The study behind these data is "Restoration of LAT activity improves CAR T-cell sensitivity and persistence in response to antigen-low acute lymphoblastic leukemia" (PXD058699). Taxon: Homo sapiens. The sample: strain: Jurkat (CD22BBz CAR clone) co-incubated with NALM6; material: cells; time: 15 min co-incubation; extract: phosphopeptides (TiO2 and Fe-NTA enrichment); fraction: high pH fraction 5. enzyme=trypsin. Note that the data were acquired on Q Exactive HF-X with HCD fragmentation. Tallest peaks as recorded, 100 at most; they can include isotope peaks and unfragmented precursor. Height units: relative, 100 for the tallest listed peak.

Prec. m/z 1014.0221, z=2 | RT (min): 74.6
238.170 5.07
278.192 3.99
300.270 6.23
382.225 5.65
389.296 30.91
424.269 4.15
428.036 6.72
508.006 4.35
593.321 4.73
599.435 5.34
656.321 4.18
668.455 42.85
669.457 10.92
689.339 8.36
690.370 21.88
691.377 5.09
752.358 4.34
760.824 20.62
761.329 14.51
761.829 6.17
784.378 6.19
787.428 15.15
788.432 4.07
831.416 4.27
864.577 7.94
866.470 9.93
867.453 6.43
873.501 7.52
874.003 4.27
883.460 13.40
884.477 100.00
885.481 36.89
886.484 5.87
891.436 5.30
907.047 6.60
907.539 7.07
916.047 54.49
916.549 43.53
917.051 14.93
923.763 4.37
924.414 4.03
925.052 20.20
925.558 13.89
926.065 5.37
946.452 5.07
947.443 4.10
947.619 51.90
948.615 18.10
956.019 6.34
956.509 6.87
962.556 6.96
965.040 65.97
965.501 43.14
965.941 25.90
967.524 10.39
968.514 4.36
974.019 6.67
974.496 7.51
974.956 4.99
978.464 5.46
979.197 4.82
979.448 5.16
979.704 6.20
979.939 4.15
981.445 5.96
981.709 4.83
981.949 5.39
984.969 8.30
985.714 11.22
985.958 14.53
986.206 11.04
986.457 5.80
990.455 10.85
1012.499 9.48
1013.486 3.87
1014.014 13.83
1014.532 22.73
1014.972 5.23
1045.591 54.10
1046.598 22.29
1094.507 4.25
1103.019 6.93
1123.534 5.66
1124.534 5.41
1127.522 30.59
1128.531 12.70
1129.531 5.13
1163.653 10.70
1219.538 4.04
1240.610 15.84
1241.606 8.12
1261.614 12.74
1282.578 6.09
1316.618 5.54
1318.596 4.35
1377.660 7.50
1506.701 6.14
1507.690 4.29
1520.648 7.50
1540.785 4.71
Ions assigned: [(884.48, "y9"), (965.04, "precursor-H3PO4++"), (1045.59, "b9-H3PO4"), (668.46, "b6-H3PO4"), (885.48, "y9 M+1"), (389.30, "b3"), (1046.60, "b9-H3PO4 M+1"), (690.37, "y7"), (1240.61, "b10"), (787.43, "y8"), (1261.61, "y12"), (669.46, "b6-H3PO4 M+1"), (967.52, "y10-H3PO4"), (866.47, "y9-H2O"), (1241.61, "b10 M+1"), (864.58, "b8-H3PO4"), (962.56, "b8"), (867.45, "y9-NH3"), (886.48, "y9 M+2"), (382.23, "y4"), (599.44, "b5"), (691.38, "y7 M+1"), (238.17, "y2"), (593.32, "y6"), (1540.79, "y15-H3PO4"), (788.43, "y8 M+1")]
Potential peptides:
* LLR[Label:13C(6)]PLS[Phospho]PVT[Phospho]PPPPNSGSK[Label:2H(4)] (0.99)
Modifications: a heavy SILAC label on R3, phosphorylation on S6, phosphorylation on T9 and a SILAC label on K18
Elemental formula: C78[13C]6H139[2H]4N23O30P2
Monoisotopic mass: 2026.0299 Da
Matched intensity: 40%
Bonds covered: 10 of 17
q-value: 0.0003
Species: Homo sapiens
Neutral mass: 2026.030 Da